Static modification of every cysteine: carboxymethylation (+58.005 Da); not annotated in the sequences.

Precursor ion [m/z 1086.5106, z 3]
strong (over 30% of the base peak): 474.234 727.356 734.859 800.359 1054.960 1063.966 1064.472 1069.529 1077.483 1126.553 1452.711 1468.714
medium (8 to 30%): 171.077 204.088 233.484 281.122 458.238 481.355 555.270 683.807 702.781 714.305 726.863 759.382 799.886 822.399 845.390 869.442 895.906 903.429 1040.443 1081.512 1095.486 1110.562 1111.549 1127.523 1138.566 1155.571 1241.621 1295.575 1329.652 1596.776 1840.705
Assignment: unassigned

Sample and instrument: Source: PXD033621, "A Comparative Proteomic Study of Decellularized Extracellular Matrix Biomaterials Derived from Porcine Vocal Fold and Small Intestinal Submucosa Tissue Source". Species sampled: Sus scrofa. Digestion protease: trypsin. Spectrometer: Orbitrap Fusion.